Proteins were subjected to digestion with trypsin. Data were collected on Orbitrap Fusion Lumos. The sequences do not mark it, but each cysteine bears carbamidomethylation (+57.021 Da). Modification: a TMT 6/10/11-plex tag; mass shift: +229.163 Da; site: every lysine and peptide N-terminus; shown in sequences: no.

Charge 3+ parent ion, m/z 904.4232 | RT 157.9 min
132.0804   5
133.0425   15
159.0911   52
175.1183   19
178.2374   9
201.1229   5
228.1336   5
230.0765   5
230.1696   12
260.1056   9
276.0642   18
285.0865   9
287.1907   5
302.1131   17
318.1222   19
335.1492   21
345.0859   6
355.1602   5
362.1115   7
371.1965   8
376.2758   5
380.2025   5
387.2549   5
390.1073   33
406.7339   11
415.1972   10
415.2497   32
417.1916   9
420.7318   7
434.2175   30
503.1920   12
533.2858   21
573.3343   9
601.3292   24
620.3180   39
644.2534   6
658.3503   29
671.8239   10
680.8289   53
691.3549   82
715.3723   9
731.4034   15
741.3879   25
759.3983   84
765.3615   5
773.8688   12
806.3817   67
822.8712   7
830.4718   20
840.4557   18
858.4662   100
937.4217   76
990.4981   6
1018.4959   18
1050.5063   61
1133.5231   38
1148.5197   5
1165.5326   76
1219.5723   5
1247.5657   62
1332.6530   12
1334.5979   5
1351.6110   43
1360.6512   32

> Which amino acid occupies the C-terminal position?
The residue is arginine (R).

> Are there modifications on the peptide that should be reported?
Negative.

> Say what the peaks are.
y1 = 175.1183, y2 = 335.1492, y3 = 434.2175, y4 = 533.2858, y5 = 620.3180, y6 = 691.3549, y7 = 806.3817, y8 = 937.4217, y9 = 1050.5063, y10 = 1165.5326, y11 = 1351.6110, b1 = 287.1907, b2 = 415.2497, b3 = 601.3292, b4 = 658.3503, b5 = 759.3983, b6 = 858.4662, b7 = 1018.4959, b8 = 1133.5231, b9 = 1247.5657, b10 = 1360.6512, y2-NH3 = 318.1222, y3-NH3 = 417.1916, b5-H2O = 741.3879, b6-H2O = 840.4557, a2 = 387.2549, a3 = 573.3343, a5 = 731.4034, a6 = 830.4718, a7 = 990.4981, a9 = 1219.5723, a10 = 1332.6530, internal TV = 201.1229, internal NL = 228.1336, internal DN = 230.0765, internal VC = 260.1056, internal CD = 276.0642, internal WD = 302.1131, internal CDN = 390.1073, internal LWD = 415.1972, internal CDNL = 503.1920, C(cam) immonium = 133.0425, W immonium = 159.0911, intact tag = 230.1696

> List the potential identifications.
1. GQWGTVCDNLWDLMDASVVCR - confident

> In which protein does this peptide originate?
Galectin-3-binding protein (LGALS3BP, A0ABI7Y9R3), residues 43 to 63.

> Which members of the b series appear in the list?
b1, b2, b3, b4, b5, b6, b7, b8, b9 and b10.

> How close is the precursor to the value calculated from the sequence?
Expected m/z 904.4241; deviation -1.0 ppm.

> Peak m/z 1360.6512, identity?
The ion b10 accounts for m/z 1360.6512: the first 10 residues (GQWGTVCDNL), charge 1+.